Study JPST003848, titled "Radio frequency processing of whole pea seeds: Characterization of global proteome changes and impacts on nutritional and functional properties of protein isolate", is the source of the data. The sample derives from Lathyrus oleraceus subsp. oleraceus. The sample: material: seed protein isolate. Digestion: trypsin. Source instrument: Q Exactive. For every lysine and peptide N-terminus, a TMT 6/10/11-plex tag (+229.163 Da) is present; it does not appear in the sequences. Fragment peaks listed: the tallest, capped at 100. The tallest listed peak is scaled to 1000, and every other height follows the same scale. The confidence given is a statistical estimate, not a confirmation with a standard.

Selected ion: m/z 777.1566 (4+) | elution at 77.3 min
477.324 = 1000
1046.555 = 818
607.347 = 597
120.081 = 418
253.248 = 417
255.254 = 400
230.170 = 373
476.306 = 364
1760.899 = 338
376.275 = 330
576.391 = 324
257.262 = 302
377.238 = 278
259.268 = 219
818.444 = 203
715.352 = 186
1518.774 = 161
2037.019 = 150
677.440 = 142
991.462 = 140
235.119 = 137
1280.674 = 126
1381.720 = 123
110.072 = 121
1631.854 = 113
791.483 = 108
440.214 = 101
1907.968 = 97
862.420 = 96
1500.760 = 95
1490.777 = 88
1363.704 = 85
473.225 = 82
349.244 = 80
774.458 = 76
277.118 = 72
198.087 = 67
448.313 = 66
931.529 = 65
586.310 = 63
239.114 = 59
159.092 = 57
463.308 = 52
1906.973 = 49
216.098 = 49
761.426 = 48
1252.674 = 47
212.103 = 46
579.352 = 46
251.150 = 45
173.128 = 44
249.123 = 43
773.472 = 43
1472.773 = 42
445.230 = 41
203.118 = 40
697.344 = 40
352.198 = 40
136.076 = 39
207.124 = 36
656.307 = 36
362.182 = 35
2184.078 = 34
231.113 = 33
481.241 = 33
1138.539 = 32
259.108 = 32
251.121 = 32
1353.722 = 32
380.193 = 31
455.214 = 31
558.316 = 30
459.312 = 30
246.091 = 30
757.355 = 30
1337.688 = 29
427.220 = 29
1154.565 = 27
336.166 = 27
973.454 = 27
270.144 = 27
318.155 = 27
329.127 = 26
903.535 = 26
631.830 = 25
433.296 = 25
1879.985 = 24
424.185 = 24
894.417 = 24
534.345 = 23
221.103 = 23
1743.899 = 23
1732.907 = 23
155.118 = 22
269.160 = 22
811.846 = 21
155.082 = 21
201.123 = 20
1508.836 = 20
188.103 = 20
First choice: FVMPGGIDPHTHLEFEFMNTVTK
How sure: 0.99
Mods: only the fixed ones
Calculated mass: 3104.5869 Da
Precursor mass error: +3.3 ppm
Matched intensity: 77%
Cleavages seen: 20 of 22
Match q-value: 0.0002
Observed mass: 3104.597 Da
Stretches of unproven order: P4-G5, P9-H10
Interpreted peaks: imm H 110.072, imm F 120.081, int. PG 155.082, int. TV-CO 173.128, int. NT-CO 188.103, int. NT-H2O 198.087, int. TV 201.123, int. PH-CO 207.124, int. PGG 212.103, int. NT 216.098, int. HT-H2O 221.103, intact tag 230.170, int. PH 235.119, int. HT 239.114, int. MN 246.091, int. EF-CO 249.123, int. HL 251.150, int. EF-H2O 259.108, int. EF 277.118, int. PHT-H2O 318.155, int. PHT 336.166, a1 349.244, int. THL 352.198, int. HLE-H2O 362.182, y1 376.275, b1 377.238, int. HLE 380.193, int. FEF 424.185, int. PGGID 440.214, a2 448.313, y2-H2O 459.312, int. PHTH 473.225, b2 476.306, y2 477.324, int. THLE 481.241, y3 576.391, a3 579.352, int. PHTHL 586.310, b3 607.347, b10-H2O++ 631.830, y4 677.440, int. PHTHLE 715.352, b5 761.426, y5-H2O 773.472, y5-NH3 774.458, y5 791.483, b6 818.444, a7 903.535, b7 931.529, b8 1046.555, a10 1252.674, b10 1280.674, a11 1353.722, b11-H2O 1363.704, b11 1381.720, a12 1490.777, b12-H2O 1500.760, b12 1518.774, b13 1631.854, a14 1732.907, b14 1760.899, a15 1879.985, b15 1907.968, b16 2037.019, b17 2184.078